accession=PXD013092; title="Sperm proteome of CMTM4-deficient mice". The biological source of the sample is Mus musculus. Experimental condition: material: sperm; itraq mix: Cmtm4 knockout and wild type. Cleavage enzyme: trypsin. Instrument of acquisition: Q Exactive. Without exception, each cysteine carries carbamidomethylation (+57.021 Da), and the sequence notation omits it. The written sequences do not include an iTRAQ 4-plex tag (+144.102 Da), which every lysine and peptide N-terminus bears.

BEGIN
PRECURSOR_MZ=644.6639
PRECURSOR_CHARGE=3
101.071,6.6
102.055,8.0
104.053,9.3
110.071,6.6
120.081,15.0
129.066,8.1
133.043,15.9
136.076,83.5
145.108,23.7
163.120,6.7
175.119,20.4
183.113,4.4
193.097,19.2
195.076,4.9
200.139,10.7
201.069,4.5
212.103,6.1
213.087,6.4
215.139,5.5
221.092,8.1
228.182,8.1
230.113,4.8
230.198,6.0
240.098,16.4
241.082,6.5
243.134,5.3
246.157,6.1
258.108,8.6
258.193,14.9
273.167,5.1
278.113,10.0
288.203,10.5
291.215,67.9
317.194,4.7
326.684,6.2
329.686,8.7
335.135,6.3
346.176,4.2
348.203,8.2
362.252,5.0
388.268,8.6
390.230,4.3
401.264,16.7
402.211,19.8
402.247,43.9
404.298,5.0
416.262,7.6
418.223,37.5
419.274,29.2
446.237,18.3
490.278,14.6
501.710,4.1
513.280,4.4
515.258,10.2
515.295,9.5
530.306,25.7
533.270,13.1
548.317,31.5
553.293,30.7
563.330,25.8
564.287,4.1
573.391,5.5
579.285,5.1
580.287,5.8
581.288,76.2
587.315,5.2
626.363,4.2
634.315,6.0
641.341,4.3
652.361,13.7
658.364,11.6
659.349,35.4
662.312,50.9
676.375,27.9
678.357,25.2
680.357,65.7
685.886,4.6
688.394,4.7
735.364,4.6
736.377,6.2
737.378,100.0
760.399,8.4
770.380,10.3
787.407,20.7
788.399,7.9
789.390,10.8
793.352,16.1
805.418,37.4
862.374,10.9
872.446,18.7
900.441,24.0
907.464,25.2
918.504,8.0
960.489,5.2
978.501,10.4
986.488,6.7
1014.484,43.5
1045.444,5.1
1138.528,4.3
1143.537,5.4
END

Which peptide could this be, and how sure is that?
LCYVGYNIEQEQK
Confidence: 0.99

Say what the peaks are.
y1	291.215
y2	419.274
y3	548.317
y4	676.375
y5	805.418
y6	918.504
b1	258.193
b2	418.223
b3	581.288
b4	680.357
b5	737.378
b6	900.441
b7	1014.484
y2-H2O	401.264
y2-NH3	402.247
y3-H2O	530.306
y4-H2O	658.364
y4-NH3	659.349
y4-H2O^2	329.686
y5-H2O	787.407
y5-NH3	788.399
a1	230.198
a2	390.230
a3	553.293
a4	652.361
a6	872.446
a7	986.488
internal-GY-CO	193.097
internal-IE-CO	215.139
internal-GY	221.092
internal-EQ-CO	230.113
internal-EQ-H2O	240.098
internal-IE	243.134
internal-EQ	258.108
internal-YN	278.113
internal-GYN	335.135
immonium Q	101.071
immonium E	102.055
immonium C(cam)	133.043
immonium Y	136.076
intact tag	145.108

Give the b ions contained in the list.
b1, b2, b3, b4, b5, b6 and b7.